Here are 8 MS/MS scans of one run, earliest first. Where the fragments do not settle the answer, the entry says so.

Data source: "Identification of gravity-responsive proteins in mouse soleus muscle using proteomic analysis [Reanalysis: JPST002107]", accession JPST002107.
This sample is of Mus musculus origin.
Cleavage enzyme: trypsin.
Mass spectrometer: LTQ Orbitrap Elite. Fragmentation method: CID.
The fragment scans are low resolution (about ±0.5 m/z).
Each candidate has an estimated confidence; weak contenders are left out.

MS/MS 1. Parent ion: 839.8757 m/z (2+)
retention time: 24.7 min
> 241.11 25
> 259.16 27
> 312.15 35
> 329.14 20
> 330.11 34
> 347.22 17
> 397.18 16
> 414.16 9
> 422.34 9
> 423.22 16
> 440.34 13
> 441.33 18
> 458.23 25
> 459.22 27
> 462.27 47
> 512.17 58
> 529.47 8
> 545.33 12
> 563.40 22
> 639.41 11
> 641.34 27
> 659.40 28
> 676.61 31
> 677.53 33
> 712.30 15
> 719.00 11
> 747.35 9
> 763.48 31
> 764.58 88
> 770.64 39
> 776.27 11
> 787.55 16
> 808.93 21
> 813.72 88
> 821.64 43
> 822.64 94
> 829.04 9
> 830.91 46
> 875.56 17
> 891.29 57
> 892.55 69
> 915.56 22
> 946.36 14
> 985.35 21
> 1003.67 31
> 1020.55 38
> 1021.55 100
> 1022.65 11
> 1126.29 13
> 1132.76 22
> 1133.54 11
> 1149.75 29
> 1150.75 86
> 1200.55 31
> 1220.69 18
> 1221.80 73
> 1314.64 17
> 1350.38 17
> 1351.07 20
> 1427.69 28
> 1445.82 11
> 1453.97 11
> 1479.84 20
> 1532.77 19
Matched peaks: y(3) +LSK = 347.22; y(4) +N(deam) = 462.27; y(5) +T = 563.40; y(6) +N = 677.53; y(7) +S = 764.58; y(8) +Q = 892.55; y(9) +E = 1021.55; y(10) +E = 1150.75; y(11) +A = 1221.80; y(13) +EE = 1479.84; y(14)++ +A = 776.27; b(3) +QAE = 329.14; b(4) +E = 458.23; b(5) +A = 529.47; b(7) +EE = 787.55; b(8) +Q = 915.56; b(13) = 1445.82; b(14) +S = 1532.77; y(6)-H2O = 659.40; y(8)-NH3 = 875.56; y(10)-H2O = 1132.76; b(3)-NH3 = 312.15; b(4)-H2O = 440.34; b(4)-NH3 = 441.33; b(6)-NH3 = 641.34; b(12)-H2O = 1314.64; b(13)-H2O = 1427.69; precursor-H2O++ = 830.91; y(9) M+1 = 1022.65
Candidates, best first:
1. QAEEAEEQSNTN(deam)LSK: 95%
Mods: deamidation on N12

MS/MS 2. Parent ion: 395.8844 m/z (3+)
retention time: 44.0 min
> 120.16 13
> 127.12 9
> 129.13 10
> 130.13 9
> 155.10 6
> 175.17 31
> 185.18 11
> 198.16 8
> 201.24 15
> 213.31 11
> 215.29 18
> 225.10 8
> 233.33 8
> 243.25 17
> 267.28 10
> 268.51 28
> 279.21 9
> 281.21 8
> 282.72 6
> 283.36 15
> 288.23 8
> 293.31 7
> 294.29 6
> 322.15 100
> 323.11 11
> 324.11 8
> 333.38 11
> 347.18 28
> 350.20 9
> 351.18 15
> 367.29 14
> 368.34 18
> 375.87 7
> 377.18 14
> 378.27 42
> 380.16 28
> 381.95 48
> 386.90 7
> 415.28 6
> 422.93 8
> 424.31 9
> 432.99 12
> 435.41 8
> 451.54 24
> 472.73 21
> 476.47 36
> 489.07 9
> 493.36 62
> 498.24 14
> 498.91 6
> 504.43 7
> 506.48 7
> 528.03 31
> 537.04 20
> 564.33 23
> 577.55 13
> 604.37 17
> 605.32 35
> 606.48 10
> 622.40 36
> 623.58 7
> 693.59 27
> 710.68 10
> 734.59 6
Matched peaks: y(1) +R = 175.17; y(2) +F = 322.15; y(4) +EK(carb) = 622.40; y(8)++ = 537.04; b(2) +LE = 243.25; b(5) +HLA = 564.33; b(5)++ = 282.72; b(7)++ +EK(carb) = 432.99; b(8)++ +F = 506.48; y(8)-H2O++ = 528.03; b(2)-H2O = 225.10; a(2) = 215.29; y(5)++ or b(6)++ = 347.18; y(3) or b(4) = 493.36; immonium F = 120.16; y(4) M+1 = 623.58
Candidates, best first:
1. LEHLAEK(carb)FR: 90%
Mods: carbamylation on K7

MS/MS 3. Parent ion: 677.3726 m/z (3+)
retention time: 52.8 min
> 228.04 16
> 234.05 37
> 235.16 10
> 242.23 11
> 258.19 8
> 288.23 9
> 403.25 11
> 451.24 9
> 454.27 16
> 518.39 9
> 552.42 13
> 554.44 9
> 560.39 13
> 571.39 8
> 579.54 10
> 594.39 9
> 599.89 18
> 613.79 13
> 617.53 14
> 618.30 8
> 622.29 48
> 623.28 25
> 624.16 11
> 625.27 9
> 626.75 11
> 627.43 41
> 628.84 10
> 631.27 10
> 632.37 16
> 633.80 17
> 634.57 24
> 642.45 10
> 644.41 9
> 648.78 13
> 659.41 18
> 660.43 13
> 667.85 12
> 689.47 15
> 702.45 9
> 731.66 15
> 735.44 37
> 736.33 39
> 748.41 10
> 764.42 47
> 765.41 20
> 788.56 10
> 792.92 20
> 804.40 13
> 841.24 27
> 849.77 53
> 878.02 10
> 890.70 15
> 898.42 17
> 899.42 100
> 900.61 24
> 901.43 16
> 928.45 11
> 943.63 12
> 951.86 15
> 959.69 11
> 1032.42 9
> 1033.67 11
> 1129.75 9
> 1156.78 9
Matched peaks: y(2) +KS = 234.05; y(5) +LNV = 560.39; y(9) = 959.69; y(11) +GL = 1129.75; y(12)++ +H = 633.80; y(13)++ +H = 702.45; b(4) = 627.43; b(5) +H = 764.42; b(6)++ +H = 451.24; b(12)++ = 736.33; b(14)++ +LN = 849.77; b(15)++ +V = 899.42; b(5) M+1 = 765.41
Candidates, best first:
1. (cam)-LRNWHHGLSAQILNVKS: 70%

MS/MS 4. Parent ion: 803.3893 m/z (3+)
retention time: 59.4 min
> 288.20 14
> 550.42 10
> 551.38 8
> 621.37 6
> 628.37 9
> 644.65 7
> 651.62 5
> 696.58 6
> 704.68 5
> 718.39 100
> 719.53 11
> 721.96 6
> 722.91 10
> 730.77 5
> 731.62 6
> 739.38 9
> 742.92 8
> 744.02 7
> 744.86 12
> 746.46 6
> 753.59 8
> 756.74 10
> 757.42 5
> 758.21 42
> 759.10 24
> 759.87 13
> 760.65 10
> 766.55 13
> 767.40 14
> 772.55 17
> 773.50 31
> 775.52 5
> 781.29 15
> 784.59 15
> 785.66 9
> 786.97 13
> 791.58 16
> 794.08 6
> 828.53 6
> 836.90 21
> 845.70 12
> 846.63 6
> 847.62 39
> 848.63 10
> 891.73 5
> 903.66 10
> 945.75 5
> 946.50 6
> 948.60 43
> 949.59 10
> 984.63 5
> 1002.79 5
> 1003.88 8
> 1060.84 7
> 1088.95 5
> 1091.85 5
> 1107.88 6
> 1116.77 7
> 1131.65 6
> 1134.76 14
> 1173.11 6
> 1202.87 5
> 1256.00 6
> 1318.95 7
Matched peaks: y(6) = 550.42; y(7) +A = 621.37; y(8) +P = 718.39; y(9) +E = 847.62; y(10) +T = 948.60; y(11) +W = 1134.76; b(6) = 644.65; b(9) +DSV = 945.75; b(13)++ = 730.77; b(14)++ +T = 781.29; b(15)++ +E = 845.70; b(8)-H2O = 828.53; b(12)-H2O++ = 628.37; b(15)-H2O++ or b(15)-NH3++ = 836.90; y(8) M+1 = 719.53; y(9) M+1 = 848.63; y(10) M+1 = 949.59
Candidates, best first:
1. VSDVSRDSVNLTWTEPASDGGSK picked at isotope +1: 95%
Mods: none

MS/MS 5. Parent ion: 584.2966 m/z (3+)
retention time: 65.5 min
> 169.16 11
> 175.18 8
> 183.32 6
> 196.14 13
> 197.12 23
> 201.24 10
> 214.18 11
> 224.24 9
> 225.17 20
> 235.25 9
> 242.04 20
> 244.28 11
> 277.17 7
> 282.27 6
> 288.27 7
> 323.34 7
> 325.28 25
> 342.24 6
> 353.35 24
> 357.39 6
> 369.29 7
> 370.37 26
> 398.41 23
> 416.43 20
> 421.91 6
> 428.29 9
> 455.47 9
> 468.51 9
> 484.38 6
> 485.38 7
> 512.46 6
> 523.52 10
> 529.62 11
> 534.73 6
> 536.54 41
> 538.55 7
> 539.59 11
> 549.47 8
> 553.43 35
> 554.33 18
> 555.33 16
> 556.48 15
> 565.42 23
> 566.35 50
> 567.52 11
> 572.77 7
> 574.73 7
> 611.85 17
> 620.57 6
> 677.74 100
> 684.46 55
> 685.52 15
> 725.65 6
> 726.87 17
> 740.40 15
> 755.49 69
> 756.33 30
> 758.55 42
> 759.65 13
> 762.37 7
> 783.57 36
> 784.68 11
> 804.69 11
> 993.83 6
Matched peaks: y(1) +R = 175.18; y(2) +L = 288.27; y(3) +Q = 416.43; y(4) +H = 553.43; y(5) +M = 684.46; y(6) +V = 783.57; y(8) +PL = 993.83; y(10)++ +DN = 611.85; y(11)++ +M = 677.74; y(12)++ +V = 726.87; y(13)++ +G = 755.49; y(14)+++ +P = 536.54; b(7) = 758.55; b(8)++ +P = 428.29; b(2)-H2O = 224.24; b(7)-H2O = 740.40; a(2) = 214.18; a(4) or y(9)+++ = 370.37; b(4) or y(3)-H2O = 398.41; y(5) M+1 = 685.52; b(7) M+1 = 759.65; y(6) M+1 = 784.68
Candidates, best first:
1. (cam)-SPGVMDNPLVMHQLR: 55%

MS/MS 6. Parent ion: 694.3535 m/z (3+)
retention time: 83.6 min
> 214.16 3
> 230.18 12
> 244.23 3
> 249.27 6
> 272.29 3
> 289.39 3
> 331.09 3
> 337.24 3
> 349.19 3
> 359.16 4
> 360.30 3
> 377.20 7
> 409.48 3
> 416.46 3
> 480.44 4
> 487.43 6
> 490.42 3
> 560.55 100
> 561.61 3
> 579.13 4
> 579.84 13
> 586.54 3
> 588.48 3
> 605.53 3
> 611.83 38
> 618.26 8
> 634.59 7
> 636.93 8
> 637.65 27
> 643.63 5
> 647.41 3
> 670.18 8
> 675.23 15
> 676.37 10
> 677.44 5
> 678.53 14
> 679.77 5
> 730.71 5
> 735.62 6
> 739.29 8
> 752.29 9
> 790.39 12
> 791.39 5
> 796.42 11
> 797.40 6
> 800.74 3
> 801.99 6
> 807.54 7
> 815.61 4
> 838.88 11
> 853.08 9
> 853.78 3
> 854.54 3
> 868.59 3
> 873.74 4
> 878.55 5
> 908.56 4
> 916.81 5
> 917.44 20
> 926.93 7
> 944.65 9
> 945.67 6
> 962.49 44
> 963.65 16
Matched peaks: y(4) = 416.46; y(5) +A = 487.43; y(7) +TF = 735.62; y(10)++ +LRD = 560.55; y(12)++ +ND = 675.23; y(14)++ +DK = 796.42; y(15)++ +I = 853.08; b(2) +(cam)-DG = 230.18; b(3) +F = 377.20; b(4) +I = 490.42; b(8) = 962.49; b(15)+++ = 579.84; a(3) = 349.19; b(8) M+1 = 963.65
Candidates, best first:
1. (cam)-DGFIDKNDLRDTFAALGR: 65%
2. D(cam)GFIDKNDLRDTFAALGR: 5%

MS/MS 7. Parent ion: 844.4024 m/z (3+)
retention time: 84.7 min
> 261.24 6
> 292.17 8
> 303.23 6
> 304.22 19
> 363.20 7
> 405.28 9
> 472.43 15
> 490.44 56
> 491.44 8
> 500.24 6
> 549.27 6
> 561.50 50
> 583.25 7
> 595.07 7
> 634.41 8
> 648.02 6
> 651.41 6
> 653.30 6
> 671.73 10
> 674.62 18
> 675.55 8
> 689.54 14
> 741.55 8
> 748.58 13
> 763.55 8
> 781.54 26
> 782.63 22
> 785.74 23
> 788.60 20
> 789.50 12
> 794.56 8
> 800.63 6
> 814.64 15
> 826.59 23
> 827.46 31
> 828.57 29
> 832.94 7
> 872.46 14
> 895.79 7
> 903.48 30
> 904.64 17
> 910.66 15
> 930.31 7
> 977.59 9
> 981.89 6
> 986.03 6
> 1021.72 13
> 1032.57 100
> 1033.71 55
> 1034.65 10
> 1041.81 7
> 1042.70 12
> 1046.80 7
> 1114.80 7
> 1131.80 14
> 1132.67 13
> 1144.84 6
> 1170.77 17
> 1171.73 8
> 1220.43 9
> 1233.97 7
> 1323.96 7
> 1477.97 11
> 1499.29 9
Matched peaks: y(2) +ER = 304.22; y(3) +W = 490.44; y(4) +A = 561.50; y(5) +L = 674.62; y(6) +N = 788.60; y(7) +D = 903.48; y(8) +E = 1032.57; y(9) +V = 1131.80; y(18)++ = 1144.84; b(4) = 472.43; b(6) +KY = 763.55; b(7) +F = 910.66; b(8) +M = 1041.81; b(9) +E = 1170.77; b(14)++ = 872.46; b(16)++ +NL = 986.03; b(12)-H2O++ = 741.55; b(17)++ or y(16)-H2O++ = 1021.72; y(3) M+1 = 491.44; y(5) M+1 = 675.55; y(6) M+1 = 789.50; y(7) M+1 = 904.64; y(8) M+1 = 1033.71; b(9) M+1 = 1171.73
Candidates, best first:
1. DKLDKYFMEQ(deam)TVEDNLAWER: 60%
2. DKLDKYFMEQTVEDN(deam)LAWER: 15%
3. DKLDKYFMEQTVEDNLAWER picked at isotope +1: 10%

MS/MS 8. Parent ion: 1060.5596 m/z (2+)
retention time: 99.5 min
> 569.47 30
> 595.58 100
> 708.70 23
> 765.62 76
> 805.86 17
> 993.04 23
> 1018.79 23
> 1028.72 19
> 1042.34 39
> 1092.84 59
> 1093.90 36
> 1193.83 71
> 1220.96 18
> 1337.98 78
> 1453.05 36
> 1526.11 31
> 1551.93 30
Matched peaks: y(5) = 595.58; y(6) +I = 708.70; y(7) +G = 765.62; y(10) +PMV = 1092.84; y(11) +T = 1193.83; y(13) +GS = 1337.98; y(14) +N(deam) = 1453.05; y(15) +V = 1551.93; b(6) = 569.47; b(11) = 1028.72; b(16) = 1526.11; y(10) M+1 = 1093.90
Candidates, best first:
1. GLLDGLVN(deam)GSTPMVGIPEPPR: 80%